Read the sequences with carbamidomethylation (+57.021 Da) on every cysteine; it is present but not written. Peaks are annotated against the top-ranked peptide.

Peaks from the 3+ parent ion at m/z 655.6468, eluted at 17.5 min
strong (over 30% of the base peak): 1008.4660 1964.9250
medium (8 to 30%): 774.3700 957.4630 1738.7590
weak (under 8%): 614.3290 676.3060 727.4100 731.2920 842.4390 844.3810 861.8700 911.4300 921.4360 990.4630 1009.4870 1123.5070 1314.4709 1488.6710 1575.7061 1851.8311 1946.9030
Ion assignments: y6 (774.3700), y7 +H (911.4300), y8 +P (1008.4660), y9 +D (1123.5070), y11^2 +LD (676.3060), y12 +H (1488.6710), y13 +S (1575.7061), y14 +Y (1738.7590), y15 +L (1851.8311), b5 (614.3290), b6 +L (727.4100), b7 +D (842.4390), b8 +D (957.4630), y8-H2O (990.4630), precursor (1964.9250)
Ranking:
  ILYSHLDDPHNQDIER (0.99)
Modifications: none | Chemical formula: C85H129N25O29 | Intensity explained: 94% | Backbone bonds with an ion: 10 of 15 | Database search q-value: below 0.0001 | Protein match: Aconitate hydratase, mitochondrial (PDIGIT_LOCUS11642, A0A9W4UKW9) | Protein's organism: Periconia digitata | Neutral mass: 1963.919 Da | Residues whose order the peaks leave open: N11-R16

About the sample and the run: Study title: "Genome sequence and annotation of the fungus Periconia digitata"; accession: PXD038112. Organism: Periconia digitata. Recorded for this sample: strain: Y3 (CNCM I-4278); material: mycelium. The protease here was trypsin. Data acquired on timsTOF Pro.